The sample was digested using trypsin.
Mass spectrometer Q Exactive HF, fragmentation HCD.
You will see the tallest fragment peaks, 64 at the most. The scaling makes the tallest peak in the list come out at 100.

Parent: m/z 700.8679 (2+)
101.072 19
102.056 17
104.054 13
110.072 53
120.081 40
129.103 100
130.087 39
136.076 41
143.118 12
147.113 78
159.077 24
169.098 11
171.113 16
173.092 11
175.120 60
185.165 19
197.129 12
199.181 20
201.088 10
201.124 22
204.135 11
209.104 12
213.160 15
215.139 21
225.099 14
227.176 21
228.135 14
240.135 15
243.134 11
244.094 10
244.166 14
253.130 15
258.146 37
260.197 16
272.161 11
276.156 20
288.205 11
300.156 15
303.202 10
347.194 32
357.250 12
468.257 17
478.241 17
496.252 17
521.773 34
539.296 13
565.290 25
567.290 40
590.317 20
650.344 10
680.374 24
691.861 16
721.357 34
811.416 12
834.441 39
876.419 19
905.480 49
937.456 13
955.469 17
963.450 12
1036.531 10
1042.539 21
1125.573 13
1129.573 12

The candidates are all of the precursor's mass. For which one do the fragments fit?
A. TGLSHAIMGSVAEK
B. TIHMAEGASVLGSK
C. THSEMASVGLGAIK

Select A (TGLSHAIMGSVAEK).

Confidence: very strong, 99%
Peak annotations:
147.11  y1 +K
276.16  y2 +E
347.19  y3 +A
590.32  y6 +GSV
721.36  y7 +M
834.44  y8 +I
905.48  y9 +A
1042.54  y10 +H
521.77  y10^2
1129.57  y11 +S
565.29  y11^2
650.34  y13^2 +GL
159.08  b2 +TG
272.16  b3 +L
496.25  b5 +SH
567.29  b6 +A
680.37  b7 +I
811.42  b8 +M
955.47  b10 +GS
478.24  b10^2
1125.57  b12 +VA
129.10  y1-H2O
130.09  y1-NH3
258.15  y2-H2O
937.46  b10-H2O
1036.53  b11-H2O
244.17  a3
468.26  a5
539.30  a6
691.86  prec-H2O^2
143.12  int GL-CO
171.11  int GL
173.09  int AE-CO
201.09  int AE
201.12  int LS
209.10  int HA
225.10  int SH
300.16  int VAE
102.06  immonium E
104.05  immonium M
110.07  immonium H